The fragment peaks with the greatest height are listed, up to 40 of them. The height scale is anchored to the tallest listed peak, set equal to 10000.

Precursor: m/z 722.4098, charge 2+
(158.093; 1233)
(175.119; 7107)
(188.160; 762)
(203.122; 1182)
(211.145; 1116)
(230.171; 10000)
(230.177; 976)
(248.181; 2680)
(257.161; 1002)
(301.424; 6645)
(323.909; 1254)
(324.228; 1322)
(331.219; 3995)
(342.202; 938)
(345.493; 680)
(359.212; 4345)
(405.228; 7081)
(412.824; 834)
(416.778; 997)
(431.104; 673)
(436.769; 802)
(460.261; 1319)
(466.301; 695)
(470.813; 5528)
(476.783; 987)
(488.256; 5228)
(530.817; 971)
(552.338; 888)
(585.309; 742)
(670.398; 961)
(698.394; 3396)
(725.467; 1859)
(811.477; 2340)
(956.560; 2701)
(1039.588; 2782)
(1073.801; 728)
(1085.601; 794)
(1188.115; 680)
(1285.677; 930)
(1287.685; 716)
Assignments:
- y1 +R, 175.119
- y3 +MV, 405.228
- y8, 956.560
- y9 +E, 1085.601
- b1 +(tmt)-E, 359.212
- b2 +E, 488.256
- b3 +P, 585.309
- b4 +L, 698.394
- b5 +L, 811.477
- b7 +LD, 1039.588
- y1-NH3, 158.093
- y2-NH3, 257.161
- a1, 331.219
- a2, 460.261
- a4, 670.398
- internal PL, 211.145
- internal PLL, 324.228
- internal LLD, 342.202
- internal PLLLD, 552.338
- cleaved tag, 230.171
Peptide call: (tmt)-EEPLLLDMVR
How sure: 99%
Also possible: none close
Modified residues: a TMT 6/10/11-plex tag on the N-terminus; Precursor mass error: +3.1 ppm; Backbone bonds with an ion: 7 of 9; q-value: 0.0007; Protein: Hormonally up-regulated neu tumor-associated kinase (Hunk, O88866); Residues: 551-560; Species: Mus musculus; Neutral mass: 1442.805 Da

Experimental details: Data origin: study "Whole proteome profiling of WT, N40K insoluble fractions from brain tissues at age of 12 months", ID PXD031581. Sample origin: Mus musculus. Conditions of this sample: run type: fraction series; material: hippocampus; time: 12 months of age; extract: RIPA-insoluble fraction (8 M urea, 2% SDS); tmt mix: wild type and N40K transgenic; fraction: 35. Digest: trypsin. Peptides were fragmented with HCD and the spectra were recorded on Q Exactive HF.